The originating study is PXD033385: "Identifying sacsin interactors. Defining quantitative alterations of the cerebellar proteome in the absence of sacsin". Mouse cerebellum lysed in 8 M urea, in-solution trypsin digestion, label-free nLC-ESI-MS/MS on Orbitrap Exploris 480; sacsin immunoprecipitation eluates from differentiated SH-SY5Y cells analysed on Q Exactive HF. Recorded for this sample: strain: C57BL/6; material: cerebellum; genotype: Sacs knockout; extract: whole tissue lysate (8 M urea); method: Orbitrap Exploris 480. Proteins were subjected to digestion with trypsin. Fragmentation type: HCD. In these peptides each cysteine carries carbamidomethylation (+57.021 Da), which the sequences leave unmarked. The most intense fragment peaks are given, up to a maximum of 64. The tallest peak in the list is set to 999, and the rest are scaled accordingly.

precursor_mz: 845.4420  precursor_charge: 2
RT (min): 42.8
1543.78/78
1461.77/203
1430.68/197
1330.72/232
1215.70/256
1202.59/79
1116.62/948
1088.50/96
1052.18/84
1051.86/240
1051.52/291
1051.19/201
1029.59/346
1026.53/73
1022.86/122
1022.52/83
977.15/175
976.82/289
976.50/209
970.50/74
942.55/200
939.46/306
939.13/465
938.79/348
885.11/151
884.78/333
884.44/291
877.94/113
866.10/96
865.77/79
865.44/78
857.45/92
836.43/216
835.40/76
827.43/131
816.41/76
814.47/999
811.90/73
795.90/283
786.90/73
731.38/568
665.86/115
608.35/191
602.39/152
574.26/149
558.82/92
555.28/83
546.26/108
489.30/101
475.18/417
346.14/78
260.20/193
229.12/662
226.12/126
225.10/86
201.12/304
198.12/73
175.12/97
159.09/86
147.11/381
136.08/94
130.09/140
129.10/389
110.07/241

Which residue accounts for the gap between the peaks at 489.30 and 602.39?
A gap of 113.09 fits leucine or isoleucine (L/I), residue mass 113.08.

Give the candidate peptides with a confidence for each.
* VEMDVSSKPDLSAALK (almost certain, 99%)

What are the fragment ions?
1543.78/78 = b15
1461.77/203 = y14
1430.68/197 = b14
1330.72/232 = y13
1215.70/256 = y12
1202.59/79 = unassigned
1116.62/948 = y11
1088.50/96 = b10
1052.18/84 = unassigned
1051.86/240 = unassigned
1051.52/291 = unassigned
1051.19/201 = unassigned
1029.59/346 = y10
1026.53/73 = unassigned
1022.86/122 = unassigned
1022.52/83 = unassigned
977.15/175 = unassigned
976.82/289 = unassigned
976.50/209 = unassigned
970.50/74 = unassigned
942.55/200 = y9
939.46/306 = unassigned
939.13/465 = unassigned
938.79/348 = unassigned
885.11/151 = unassigned
884.78/333 = unassigned
884.44/291 = unassigned
877.94/113 = unassigned
866.10/96 = unassigned
865.77/79 = unassigned
865.44/78 = unassigned
857.45/92 = unassigned
836.43/216 = p-H2O^2+
835.40/76 = unassigned
827.43/131 = unassigned
816.41/76 = unassigned
814.47/999 = y8
811.90/73 = unassigned
795.90/283 = y15^2+
786.90/73 = y15-H2O^2+
731.38/568 = y14^2+
665.86/115 = y13^2+
608.35/191 = y12^2+
602.39/152 = y6
574.26/149 = b5
558.82/92 = y11^2+
555.28/83 = internal PDLSAA
546.26/108 = a5
489.30/101 = y5
475.18/417 = b4
346.14/78 = internal MDV
260.20/193 = y2
229.12/662 = b2
226.12/126 = unassigned
225.10/86 = unassigned
201.12/304 = a2
198.12/73 = unassigned
175.12/97 = unassigned
159.09/86 = unassigned
147.11/381 = y1
136.08/94 = unassigned
130.09/140 = y1-NH3
129.10/389 = y1-H2O
110.07/241 = unassigned

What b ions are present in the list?
b2, b4, b5, b10, b14 and b15.

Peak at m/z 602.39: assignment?
m/z 602.39 corresponds to y6, i.e. the last 6 residues (LSAALK), charge 1+.

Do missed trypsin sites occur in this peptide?
No, none.